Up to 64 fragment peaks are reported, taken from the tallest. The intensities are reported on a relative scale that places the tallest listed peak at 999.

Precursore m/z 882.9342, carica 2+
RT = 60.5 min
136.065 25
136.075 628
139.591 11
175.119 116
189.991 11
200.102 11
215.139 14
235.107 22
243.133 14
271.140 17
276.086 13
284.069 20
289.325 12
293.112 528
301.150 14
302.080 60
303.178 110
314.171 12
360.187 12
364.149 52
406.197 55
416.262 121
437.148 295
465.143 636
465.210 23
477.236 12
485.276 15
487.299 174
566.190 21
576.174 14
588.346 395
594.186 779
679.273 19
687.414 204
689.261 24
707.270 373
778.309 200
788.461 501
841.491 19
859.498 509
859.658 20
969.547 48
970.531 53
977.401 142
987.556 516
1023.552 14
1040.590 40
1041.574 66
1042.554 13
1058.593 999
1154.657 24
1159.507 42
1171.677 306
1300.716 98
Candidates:
  C(+39.99)SAYEIAQATVTALQR: likely
Precursor neutral mass: 1763.854 Da
Fragment ions:
m/z 136.075: imm(Y)
m/z 175.119: y1
m/z 200.102: int(AQ)
m/z 215.139: int(EI-CO)
m/z 235.107: int(AY)
m/z 243.133: int(EI)
m/z 271.140: int(AQA)
m/z 284.069: b3-H2O
m/z 293.112: int(YE)
m/z 301.150: int(QAT)
m/z 302.080: b3
m/z 303.178: y2
m/z 314.171: int(EIA)
m/z 364.149: int(AYE)
m/z 406.197: int(YEI)
m/z 416.262: y3
m/z 437.148: a4
m/z 465.143: b4
m/z 477.236: int(AYEI)
m/z 485.276: y9-H2O^2+
m/z 487.299: y4
m/z 566.190: a5
m/z 576.174: b5-H2O
m/z 588.346: y5
m/z 594.186: b5
m/z 679.273: a6
m/z 687.414: y6
m/z 689.261: b6-H2O
m/z 707.270: b6
m/z 778.309: b7
m/z 788.461: y7
m/z 841.491: y8-H2O
m/z 859.498: y8
m/z 969.547: y9-H2O
m/z 970.531: y9-NH3
m/z 977.401: b9
m/z 987.556: y9
m/z 1040.590: y10-H2O
m/z 1041.574: y10-NH3
m/z 1058.593: y10
m/z 1154.657: y11-NH3
m/z 1159.507: b11-H2O
m/z 1171.677: y11
m/z 1300.716: y12

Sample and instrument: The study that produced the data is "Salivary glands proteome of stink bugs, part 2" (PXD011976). Organism of origin: Nezara viridula. Sample conditions: material: salivary glands; sex and stage: mature female; extract: soluble protein extract, trypsin digest. Digested with trypsin. Analysis was carried out on Q Exactive Plus.